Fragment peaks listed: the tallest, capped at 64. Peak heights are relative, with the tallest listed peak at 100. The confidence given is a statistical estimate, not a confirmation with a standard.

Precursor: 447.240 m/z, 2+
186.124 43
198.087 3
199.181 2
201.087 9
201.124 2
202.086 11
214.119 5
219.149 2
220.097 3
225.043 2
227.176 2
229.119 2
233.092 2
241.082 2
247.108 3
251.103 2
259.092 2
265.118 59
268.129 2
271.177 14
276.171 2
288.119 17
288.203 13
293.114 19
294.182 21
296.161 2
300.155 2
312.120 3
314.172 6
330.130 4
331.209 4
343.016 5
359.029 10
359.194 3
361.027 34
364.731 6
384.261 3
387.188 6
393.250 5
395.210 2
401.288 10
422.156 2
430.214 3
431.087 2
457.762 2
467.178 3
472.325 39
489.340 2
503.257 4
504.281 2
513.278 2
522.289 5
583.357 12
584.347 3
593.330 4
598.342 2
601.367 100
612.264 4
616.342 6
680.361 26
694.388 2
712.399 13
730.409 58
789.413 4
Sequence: YEEAILR, 0.99
Modifications: none; Molecular formula: C40H64N10O13; Explained intensity: 58%; Bonds covered: 5 of 6; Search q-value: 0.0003; Protein: Small ribosomal subunit protein bS6 (rpsF, Q8KAM1); Species: Chlorobaculum tepidum; Measured neutral mass: 892.465 Da; Order not shown by the fragments: L6-R7
Marked peaks:
186.124 43 none
198.087 3 none
199.181 2 internal-IL-CO
201.087 9 internal-EA
201.124 2 none
202.086 11 none
214.119 5 none
219.149 2 none
220.097 3 none
225.043 2 none
227.176 2 internal-IL
229.119 2 none
233.092 2 none
241.082 2 internal-EE-H2O
247.108 3 none
251.103 2 none
259.092 2 internal-EE
265.118 59 a2+
268.129 2 none
271.177 14 y2-NH3+
276.171 2 none
288.119 17 none
288.203 13 y2+
293.114 19 b2+
294.182 21 none
296.161 2 internal-EAI-H2O
300.155 2 none
312.120 3 internal-EEA-H2O
314.172 6 internal-EAI
330.130 4 internal-EEA
331.209 4 none
343.016 5 none
359.029 10 none
359.194 3 none
361.027 34 none
364.731 6 none
384.261 3 y3-NH3+
387.188 6 none
393.250 5 none
395.210 2 none
401.288 10 y3+
422.156 2 b3+
430.214 3 none
431.087 2 none
457.762 2 none
467.178 3 none
472.325 39 y4+
489.340 2 none
503.257 4 none
504.281 2 none
513.278 2 none
522.289 5 none
583.357 12 y5-H2O+
584.347 3 y5-NH3+
593.330 4 none
598.342 2 none
601.367 100 y5+
612.264 4 none
616.342 6 none
680.361 26 none
694.388 2 none
712.399 13 y6-H2O+
730.409 58 y6+
789.413 4 none

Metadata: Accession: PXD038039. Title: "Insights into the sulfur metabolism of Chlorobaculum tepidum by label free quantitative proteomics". Sample organism: Chlorobaculum tepidum TLS. Conditions of this sample: material: extracellular sulfur globules; time: 20 hours post incubation. The protease used was trypsin. Which fragmentation method? HCD.